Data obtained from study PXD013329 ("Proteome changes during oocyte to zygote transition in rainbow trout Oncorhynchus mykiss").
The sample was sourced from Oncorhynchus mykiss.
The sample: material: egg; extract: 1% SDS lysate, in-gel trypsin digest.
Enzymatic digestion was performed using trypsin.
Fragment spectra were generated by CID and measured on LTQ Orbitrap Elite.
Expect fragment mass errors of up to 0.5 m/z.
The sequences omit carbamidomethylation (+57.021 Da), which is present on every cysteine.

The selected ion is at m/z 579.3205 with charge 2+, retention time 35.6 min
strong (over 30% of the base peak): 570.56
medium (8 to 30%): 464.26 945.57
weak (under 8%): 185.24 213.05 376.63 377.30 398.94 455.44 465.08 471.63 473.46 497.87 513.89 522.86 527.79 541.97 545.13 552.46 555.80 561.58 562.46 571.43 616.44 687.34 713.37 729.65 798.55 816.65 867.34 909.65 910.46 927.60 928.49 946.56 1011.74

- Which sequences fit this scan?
  LVESLAFNHK
Match probability: 99%

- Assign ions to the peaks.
  m/z 545.13: y4+
m/z 945.57: y8+
m/z 473.46: y8++
m/z 522.86: y9++
m/z 213.05: b2+
m/z 1011.74: b9+
m/z 927.60: y8-H2O+
m/z 464.26: y8-H2O++
m/z 570.56: p-H2O++
m/z 946.56: y8+ isotope

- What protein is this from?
  Vitellogenin (vtg1, Q92093), residues 415 to 424; number of other genes with the same peptide: 39.

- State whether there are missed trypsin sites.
  No.